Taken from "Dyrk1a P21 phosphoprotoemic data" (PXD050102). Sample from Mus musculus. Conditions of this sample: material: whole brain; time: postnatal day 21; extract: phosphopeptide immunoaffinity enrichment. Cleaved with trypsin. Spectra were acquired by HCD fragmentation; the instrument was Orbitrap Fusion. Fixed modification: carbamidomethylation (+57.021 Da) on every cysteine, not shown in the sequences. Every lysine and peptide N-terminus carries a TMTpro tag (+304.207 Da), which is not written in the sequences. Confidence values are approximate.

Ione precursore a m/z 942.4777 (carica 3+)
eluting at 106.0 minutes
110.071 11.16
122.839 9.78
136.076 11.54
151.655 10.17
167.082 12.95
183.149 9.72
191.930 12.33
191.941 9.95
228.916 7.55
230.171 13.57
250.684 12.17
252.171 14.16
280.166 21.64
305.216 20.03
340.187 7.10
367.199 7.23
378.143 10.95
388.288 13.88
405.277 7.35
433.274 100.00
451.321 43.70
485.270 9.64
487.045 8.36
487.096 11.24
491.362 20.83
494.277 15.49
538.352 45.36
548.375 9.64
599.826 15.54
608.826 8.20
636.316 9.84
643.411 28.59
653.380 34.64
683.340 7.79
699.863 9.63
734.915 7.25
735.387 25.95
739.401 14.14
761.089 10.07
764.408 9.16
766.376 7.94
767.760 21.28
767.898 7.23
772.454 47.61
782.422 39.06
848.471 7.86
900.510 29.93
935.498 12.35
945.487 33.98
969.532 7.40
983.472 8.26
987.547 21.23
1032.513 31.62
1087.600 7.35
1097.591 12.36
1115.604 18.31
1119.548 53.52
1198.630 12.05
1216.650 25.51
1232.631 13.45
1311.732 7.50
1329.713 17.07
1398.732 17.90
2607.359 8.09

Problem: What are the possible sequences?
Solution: QPLEQSQTIS[Phospho]PLSSYEDSK
Posterior probability: 99%

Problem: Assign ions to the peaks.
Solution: 451.321 is y(1); 538.352 is y(2); 653.380 is y(3); 782.422 is y(4); 945.487 is y(5); 1032.513 is y(6); 1119.548 is y(7); 1232.631 is y(8); 433.274 is b(1); 643.411 is b(3); 772.454 is b(4); 900.510 is b(5); 987.547 is b(6); 1115.604 is b(7); 1216.650 is b(8); 764.408 is y(4)-H2O; 699.863 is y(10)-H3PO4²⁺; 969.532 is b(6)-H2O; 1097.591 is b(7)-H2O; 1198.630 is b(8)-H2O; 1311.732 is b(9)-H2O; 405.277 is a(1); 340.187 is PLE internal; 378.143 is IS[Phospho]P internal; 683.340 is PLEQSQ internal; 136.076 is immonium Y; 305.216 is cleaved tag

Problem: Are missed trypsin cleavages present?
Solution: The peptide contains none.